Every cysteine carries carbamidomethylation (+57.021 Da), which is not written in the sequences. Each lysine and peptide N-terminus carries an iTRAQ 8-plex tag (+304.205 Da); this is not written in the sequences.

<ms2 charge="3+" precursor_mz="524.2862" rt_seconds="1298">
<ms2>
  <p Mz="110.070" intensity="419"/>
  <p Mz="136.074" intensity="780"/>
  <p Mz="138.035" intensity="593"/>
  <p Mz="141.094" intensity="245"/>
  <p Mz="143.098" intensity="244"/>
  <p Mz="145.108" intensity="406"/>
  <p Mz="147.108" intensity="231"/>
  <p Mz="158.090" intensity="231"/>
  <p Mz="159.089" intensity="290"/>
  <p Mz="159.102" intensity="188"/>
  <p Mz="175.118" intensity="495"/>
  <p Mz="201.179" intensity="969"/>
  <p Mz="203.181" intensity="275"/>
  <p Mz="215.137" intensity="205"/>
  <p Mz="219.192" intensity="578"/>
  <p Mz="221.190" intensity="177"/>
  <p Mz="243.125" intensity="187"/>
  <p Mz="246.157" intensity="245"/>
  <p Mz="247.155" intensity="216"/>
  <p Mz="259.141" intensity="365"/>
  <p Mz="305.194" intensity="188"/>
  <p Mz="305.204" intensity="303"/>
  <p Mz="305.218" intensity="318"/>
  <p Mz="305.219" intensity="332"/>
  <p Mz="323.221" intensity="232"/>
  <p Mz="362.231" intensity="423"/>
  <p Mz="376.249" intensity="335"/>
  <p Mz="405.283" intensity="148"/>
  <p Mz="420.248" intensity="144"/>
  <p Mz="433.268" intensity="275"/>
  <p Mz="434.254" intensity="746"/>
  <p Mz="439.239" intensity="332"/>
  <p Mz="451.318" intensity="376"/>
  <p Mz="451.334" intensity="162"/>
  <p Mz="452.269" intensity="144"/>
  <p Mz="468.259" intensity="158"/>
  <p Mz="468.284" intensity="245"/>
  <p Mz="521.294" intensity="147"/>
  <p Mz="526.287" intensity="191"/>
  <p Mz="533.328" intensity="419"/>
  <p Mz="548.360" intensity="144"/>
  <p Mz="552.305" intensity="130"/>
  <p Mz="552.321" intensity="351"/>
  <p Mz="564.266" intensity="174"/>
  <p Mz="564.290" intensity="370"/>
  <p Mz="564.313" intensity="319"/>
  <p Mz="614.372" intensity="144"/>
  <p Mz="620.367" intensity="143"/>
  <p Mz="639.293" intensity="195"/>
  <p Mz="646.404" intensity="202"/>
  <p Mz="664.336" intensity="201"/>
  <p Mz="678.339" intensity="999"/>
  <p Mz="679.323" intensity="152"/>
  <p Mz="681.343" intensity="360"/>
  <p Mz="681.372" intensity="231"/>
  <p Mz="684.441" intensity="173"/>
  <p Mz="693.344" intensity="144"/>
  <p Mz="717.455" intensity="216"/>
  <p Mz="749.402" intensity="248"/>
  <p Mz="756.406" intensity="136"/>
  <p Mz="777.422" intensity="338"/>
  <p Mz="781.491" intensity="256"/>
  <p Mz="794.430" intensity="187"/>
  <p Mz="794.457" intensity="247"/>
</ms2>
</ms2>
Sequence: GSDNVLEIYTR
Reliability: 0.99
Chemical formula: C61[13C]7H111N18[15N]O23
Calculated monoisotopic mass: 1569.8305 Da
Precursor mass error: +4.0 ppm
Explained intensity: 27%
Bonds covered: 7 of 10
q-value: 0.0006
Ion assignments: 175.118 [y1]; 552.321 [y4]; 681.343 [y5]; 794.430 [y6]; 362.231 [b1]; 564.290 [b3]; 678.339 [b4]; 158.090 [y1-NH3]; 259.141 [y2-NH3]; 664.336 [y5-NH3]; 777.422 [y6-NH3]; 136.074 [Y immonium]

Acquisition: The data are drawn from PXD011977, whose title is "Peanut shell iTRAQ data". The material is from Arachis hypogaea. Sample conditions: run type: fraction series; material: shell; extract: high-pH reversed-phase peptide fraction; itraq channels: mixed treatment conditions. Enzyme: trypsin. The data come from TripleTOF 5600.